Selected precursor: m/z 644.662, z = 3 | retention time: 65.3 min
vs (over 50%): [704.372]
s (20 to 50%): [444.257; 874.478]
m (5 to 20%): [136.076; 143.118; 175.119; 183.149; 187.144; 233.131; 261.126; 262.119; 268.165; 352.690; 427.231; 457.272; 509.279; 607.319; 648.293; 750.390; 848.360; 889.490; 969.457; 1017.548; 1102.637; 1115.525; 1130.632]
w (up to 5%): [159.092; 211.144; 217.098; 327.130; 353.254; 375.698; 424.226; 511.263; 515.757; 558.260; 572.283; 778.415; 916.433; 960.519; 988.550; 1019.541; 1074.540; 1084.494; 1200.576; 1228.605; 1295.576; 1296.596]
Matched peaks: 136.076 is Imm-Y; 143.118 is a(2); 175.119 is y(1); 183.149 is internal PL-28; 211.144 is internal PL; 268.165 is internal PLG; 352.690 is y(6)^2; 375.698 is b(7)-98^2; 424.226 is b(8)-98^2; 427.231 is y(4)-17; 444.257 is y(4); 509.279 is b(10)-98^2; 511.263 is internal PREQ; 558.260 is b(10)^2; 607.319 is y(5); 704.372 is y(6); 750.390 is b(7)-98; 848.360 is b(7); 874.478 is y(8); 960.519 is b(9)-98; 1017.548 is b(10)-98; 1115.525 is b(10); 1130.632 is b(11)-98; 1228.605 is b(11)
Best match: GLS(+79.97)PREQPLGLPYPATR [fairly confident]
Modified residues: phosphorylation on S3
Chemical formula: C83H135N24O27P
Taxon: Mus musculus
Observed mass: 1930.964 Da

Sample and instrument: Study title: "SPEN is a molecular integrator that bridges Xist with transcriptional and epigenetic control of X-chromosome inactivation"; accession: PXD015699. Sample source (organism): Mus musculus. Conditions of this sample: material: nuclear extract; extract: GFP-trap immunoprecipitate. Proteolytic enzyme: trypsin. Fragmentation by HCD; spectra measured on Q Exactive HF-X.